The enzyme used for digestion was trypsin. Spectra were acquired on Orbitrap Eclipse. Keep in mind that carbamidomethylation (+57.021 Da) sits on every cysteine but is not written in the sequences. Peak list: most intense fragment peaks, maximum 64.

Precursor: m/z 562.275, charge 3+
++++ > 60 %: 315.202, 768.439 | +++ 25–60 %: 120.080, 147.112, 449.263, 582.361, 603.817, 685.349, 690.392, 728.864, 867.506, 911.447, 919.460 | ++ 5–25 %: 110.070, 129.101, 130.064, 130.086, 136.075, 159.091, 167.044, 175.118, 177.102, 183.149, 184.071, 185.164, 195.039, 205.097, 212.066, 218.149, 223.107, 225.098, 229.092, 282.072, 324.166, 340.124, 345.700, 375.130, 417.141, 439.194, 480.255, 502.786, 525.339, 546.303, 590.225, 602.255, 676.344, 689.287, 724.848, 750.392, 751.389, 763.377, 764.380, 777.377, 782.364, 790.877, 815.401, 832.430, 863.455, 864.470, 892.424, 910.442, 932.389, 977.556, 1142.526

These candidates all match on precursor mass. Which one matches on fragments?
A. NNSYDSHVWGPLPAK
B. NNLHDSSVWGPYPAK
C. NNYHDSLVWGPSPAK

Candidate A, NNSYDSHVWGPLPAK.

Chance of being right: 0.99
Annotated peaks:
* 147.112 = y1
* 218.149 = y2
* 315.202 = y3
* 525.339 = y5
* 582.361 = y6
* 768.439 = y7
* 867.506 = y8
* 502.786 = y9++
* 546.303 = y10++
* 603.817 = y11++
* 685.349 = y12++
* 728.864 = y13++
* 229.092 = b2
* 129.101 = y1-H2O
* 130.086 = y1-NH3
* 676.344 = y12-H2O++
* 777.377 = y14-NH3++
* 212.066 = b2-NH3
* 225.098 = internal-SH
* 324.166 = internal-SHV
* 340.124 = internal-DSH
* 439.194 = internal-DSHV
* 110.070 = imm. H
* 136.075 = imm. Y
* 159.091 = imm. W